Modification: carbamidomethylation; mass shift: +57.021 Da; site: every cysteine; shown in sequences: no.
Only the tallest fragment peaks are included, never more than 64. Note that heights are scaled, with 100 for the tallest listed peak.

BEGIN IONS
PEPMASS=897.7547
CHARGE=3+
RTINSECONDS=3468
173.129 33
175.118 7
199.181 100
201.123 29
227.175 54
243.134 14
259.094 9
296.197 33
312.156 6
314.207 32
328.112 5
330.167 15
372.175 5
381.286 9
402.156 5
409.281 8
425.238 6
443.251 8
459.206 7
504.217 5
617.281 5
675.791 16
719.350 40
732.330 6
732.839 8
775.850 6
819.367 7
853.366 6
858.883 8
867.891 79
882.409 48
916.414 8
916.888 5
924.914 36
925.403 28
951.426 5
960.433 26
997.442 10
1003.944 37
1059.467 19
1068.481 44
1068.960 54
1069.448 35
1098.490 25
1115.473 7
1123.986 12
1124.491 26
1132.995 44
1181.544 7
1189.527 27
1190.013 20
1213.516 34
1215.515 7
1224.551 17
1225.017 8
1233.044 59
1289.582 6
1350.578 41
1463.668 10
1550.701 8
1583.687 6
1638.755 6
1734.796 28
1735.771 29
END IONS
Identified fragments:
175.118	y1
719.350	y5
882.409	y6
997.442	y7
1098.490	y8
1213.516	y9
1350.578	y10
675.791	y10(2+)
1463.668	y11
732.330	y11(2+)
1550.701	y12
775.850	y12(2+)
819.367	y13(2+)
1734.796	y14
867.891	y14(2+)
924.914	y15(2+)
960.433	y16(2+)
1003.944	y17(2+)
1068.481	y18(2+)
1132.995	y19(2+)
1189.527	y20(2+)
1233.044	y21(2+)
1289.582	y22(2+)
227.175	b2
314.207	b3
504.217	y3-NH3
858.883	y14-H2O(2+)
916.414	y15-NH3(2+)
951.426	y16-H2O(2+)
1059.467	y18-H2O(2+)
1123.986	y19-H2O(2+)
1124.491	y19-NH3(2+)
1224.551	y21-NH3(2+)
296.197	b3-H2O
409.281	b4-H2O
199.181	a2
173.129	int(LS-CO)
201.123	int(LS)
243.134	int(LE)
259.094	int(EE)
312.156	int(SLE-H2O)
330.167	int(SLE)
372.175	int(LEE)
443.251	int(LSLE)
459.206	int(SLEE)
Sequences that fit:
1. LLSLEESANPSSLHDTDYPTW[Dioxidation]QR [highly likely]
Formula: C116H175N31O43; Calculated monoisotopic mass: 2690.2460 Da; Error: -1.4 ppm; Cleavages seen: 19 of 22; Organism: Aspergillus oryzae; Measured neutral mass: 2690.242 Da; Order not fixed by the main ion series: P19-Q22

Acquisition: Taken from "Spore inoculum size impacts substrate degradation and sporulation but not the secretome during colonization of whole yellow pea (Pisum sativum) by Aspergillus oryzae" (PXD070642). Organisms in this study: Lathyrus oleraceus and Aspergillus oryzae RIB40. Conditions of this sample: material: aqueous extract of colonized pea; time: 7 days; medium: whole yellow pea (solid-state fermentation). enzyme=trypsin. Instrument | Orbitrap Exploris 480.